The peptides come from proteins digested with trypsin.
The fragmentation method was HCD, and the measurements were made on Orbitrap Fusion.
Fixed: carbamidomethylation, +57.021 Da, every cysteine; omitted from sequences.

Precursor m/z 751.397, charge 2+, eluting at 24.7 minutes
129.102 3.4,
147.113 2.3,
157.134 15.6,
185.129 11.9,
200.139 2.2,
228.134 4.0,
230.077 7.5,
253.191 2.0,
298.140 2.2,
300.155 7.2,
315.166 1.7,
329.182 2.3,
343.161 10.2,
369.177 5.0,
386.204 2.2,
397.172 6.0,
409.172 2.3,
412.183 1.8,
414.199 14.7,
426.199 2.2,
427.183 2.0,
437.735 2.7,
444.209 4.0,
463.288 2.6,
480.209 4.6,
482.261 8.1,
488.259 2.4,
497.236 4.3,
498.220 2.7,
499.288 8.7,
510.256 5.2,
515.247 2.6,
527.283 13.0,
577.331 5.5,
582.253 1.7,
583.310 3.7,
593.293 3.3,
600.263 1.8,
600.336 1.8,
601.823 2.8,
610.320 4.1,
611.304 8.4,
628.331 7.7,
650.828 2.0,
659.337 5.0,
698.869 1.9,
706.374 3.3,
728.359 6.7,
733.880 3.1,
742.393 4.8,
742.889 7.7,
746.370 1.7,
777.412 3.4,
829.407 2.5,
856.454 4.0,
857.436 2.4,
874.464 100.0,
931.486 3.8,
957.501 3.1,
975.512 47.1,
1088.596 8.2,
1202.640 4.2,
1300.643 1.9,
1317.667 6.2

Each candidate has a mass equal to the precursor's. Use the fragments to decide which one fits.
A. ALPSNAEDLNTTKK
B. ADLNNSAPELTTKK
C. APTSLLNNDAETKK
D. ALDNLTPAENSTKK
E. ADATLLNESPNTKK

Option D, ALDNLTPAENSTKK. Matched b and y ion counts: 4 for A, 6 for B, 1 for C, 19 for D and 1 for E.

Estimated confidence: 99%
Matched peaks: 129.10 (y1-H2O), 147.11 (y1), 157.13 (a2), 185.13 (b2), 200.14 (internal NL-CO), 228.13 (internal NL), 230.08 (internal DN), 298.14 (internal PAE), 300.16 (b3), 329.18 (internal NLT), 343.16 (internal LDN), 386.20 (a4), 397.17 (b4-NH3), 412.18 (internal PAEN), 414.20 (b4), 437.74 (y8(2+)), 444.21 (internal DNLT), 463.29 (y4), 488.26 (y9(2+)), 499.29 (a5), 510.26 (b5-NH3), 527.28 (b5), 577.33 (y5), 600.26 (internal PAENST), 600.34 (a6), 601.82 (y11(2+)), 610.32 (b6-H2O), 611.30 (b6-NH3), 628.33 (b6), 650.83 (y12-NH3(2+)), 659.34 (y12(2+)), 706.37 (y6), 742.39 (precursor-H2O(2+)), 742.89 (precursor-NH3(2+)), 777.41 (y7), 856.45 (y8-H2O), 857.44 (y8-NH3), 874.46 (y8), 957.50 (y9-H2O), 975.51 (y9), 1088.60 (y10), 1202.64 (y11), 1300.64 (y12-NH3), 1317.67 (y12)